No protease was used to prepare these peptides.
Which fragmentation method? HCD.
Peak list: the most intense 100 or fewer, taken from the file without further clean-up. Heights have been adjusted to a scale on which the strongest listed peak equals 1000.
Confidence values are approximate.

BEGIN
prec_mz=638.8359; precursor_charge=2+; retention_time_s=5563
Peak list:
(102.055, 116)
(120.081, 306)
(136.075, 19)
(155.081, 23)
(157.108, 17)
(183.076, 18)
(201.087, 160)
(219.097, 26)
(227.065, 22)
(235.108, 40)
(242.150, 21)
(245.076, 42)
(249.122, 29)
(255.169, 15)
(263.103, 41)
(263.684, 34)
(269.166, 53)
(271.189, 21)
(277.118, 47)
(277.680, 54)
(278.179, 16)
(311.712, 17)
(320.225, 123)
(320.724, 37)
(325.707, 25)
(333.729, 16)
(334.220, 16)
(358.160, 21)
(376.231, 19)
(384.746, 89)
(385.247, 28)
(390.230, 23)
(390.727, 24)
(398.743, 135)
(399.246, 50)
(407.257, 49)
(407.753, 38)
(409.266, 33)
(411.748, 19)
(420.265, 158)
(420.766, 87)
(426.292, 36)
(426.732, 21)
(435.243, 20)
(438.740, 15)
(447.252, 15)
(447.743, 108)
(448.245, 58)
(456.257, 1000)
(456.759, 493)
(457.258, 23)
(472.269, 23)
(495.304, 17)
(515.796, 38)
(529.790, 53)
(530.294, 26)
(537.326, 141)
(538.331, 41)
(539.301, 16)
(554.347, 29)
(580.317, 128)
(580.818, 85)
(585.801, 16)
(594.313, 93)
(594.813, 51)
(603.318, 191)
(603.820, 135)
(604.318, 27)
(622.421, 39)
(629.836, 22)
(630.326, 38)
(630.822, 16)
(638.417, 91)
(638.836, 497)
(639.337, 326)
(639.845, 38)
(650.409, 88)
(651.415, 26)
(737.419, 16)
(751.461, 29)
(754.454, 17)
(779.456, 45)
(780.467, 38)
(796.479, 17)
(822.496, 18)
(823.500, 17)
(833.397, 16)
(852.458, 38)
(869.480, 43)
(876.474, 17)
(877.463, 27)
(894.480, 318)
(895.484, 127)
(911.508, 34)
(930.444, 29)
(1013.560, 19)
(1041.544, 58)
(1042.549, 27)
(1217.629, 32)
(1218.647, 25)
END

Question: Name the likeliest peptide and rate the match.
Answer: RRLQIEDFEA
ID confidence: almost certain

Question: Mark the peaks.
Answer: 102.055 (imm. E), 120.081 (imm. F), 201.087 (y2-H2O), 219.097 (y2), 227.065 (ED-H2O internal), 235.108 (DF-CO internal), 242.150 (LQ internal), 245.076 (ED internal), 249.122 (FE-CO internal), 263.103 (DF internal), 277.118 (FE internal), 325.707 (b5-NH3²⁺), 334.220 (b5²⁺), 358.160 (IED internal), 390.230 (b6-NH3²⁺), 398.743 (b6²⁺), 399.246 (b6²⁺ M+1), 409.266 (b3-NH3), 426.292 (b3), 447.252 (b7-H2O²⁺), 447.743 (b7-NH3²⁺), 448.245 (b7-NH3²⁺ M+1), 456.257 (b7²⁺), 456.759 (b7²⁺ M+1), 457.258 (b7²⁺ M+2), 529.790 (b8²⁺), 530.294 (b8²⁺ M+1), 537.326 (b4-NH3), 538.331 (b4-NH3 M+1), 554.347 (b4), 585.801 (b9-NH3²⁺), 594.313 (b9²⁺), 594.813 (b9²⁺ M+1), 629.836 (p-H2O²⁺), 630.326 (p-NH3²⁺), 630.822 (p-NH3²⁺ M+1), 638.836 (p²⁺), 639.337 (p²⁺ M+1), 650.409 (b5-NH3), 651.415 (b5-NH3 M+1), 779.456 (b6-NH3), 796.479 (b6), 894.480 (b7-NH3), 895.484 (b7-NH3 M+1), 911.508 (b7), 1041.544 (b8-NH3), 1042.549 (b8-NH3 M+1)

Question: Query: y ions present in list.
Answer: y2.

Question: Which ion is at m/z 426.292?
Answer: For m/z 426.292, the assignment is b3: the first 3 residues (RRL), charge 1+.

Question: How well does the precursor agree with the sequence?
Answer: The m/z calculates to 638.8359, so the error is +0.1 ppm.